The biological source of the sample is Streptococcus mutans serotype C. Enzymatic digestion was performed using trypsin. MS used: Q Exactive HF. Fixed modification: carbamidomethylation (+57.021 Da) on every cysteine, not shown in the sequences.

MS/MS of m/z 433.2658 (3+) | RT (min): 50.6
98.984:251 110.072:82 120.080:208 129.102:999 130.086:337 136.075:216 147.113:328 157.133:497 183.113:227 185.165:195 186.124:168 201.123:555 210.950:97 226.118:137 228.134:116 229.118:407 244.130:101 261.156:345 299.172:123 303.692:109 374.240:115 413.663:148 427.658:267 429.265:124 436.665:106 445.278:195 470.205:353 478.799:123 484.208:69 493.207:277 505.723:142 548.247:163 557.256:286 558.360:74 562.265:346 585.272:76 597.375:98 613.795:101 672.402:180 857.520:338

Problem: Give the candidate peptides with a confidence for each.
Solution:
1. LDLVGKNLAINK - 99%

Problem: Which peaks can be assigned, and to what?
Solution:
129.102 → y1-H2O
201.123 → a2
229.118 → b2
261.156 → y2
857.520 → y8
130.086 → y1-NH3
147.113 → y1
445.278 → y4
672.402 → y6
429.265 → y8^2
299.172 → internal-NLA
478.799 → y9^2
374.240 → y3
244.130 → y2-NH3
558.360 → y5

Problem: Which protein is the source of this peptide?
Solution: L-lactate dehydrogenase (ldh, P26283), residues 95 to 106.